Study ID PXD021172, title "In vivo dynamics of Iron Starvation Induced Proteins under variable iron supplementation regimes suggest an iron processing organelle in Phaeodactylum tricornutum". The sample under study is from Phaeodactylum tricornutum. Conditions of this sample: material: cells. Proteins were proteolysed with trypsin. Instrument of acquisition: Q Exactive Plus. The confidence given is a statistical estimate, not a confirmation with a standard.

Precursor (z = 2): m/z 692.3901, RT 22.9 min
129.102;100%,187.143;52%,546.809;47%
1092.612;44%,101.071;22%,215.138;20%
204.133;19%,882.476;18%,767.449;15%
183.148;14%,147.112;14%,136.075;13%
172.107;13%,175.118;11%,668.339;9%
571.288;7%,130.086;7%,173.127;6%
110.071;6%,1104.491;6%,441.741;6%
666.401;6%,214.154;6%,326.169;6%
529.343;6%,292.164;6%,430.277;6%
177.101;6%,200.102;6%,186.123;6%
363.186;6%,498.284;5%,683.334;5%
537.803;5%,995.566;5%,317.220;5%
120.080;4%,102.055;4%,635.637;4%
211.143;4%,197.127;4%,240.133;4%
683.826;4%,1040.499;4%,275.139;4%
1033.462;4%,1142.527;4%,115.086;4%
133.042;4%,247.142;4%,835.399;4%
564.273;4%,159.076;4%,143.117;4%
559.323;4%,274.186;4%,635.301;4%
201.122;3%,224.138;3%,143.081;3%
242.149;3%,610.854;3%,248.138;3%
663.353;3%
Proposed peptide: YKPIDTHVIAAR
Chance of being right: 99%
Could also be: none in contention
PTMs: none; Calculated monoisotopic mass: 1382.7670 Da; Mass error: -1.0 ppm; Intensity explained: 34%; Bonds covered: 9 of 11; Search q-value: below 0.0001; From protein: Acetyl-coa carboxylase (ACC1, B7G7S4); Position in protein: 474-485; Protein's organism: Phaeodactylum tricornutum
Marked peaks: 110.071 H immonium, 136.075 Y immonium, 175.118 y1, 275.139 b2-NH3, 292.164 b2, 326.169 internal PID, 430.277 y4, 441.741 y8++, 498.284 y9++, 529.343 y5, 537.803 y10-H2O++, 546.809 y10++, 564.273 internal PIDTH, 610.854 y11++, 666.401 y6, 767.449 y7, 882.476 y8, 995.566 y9, 1092.612 y10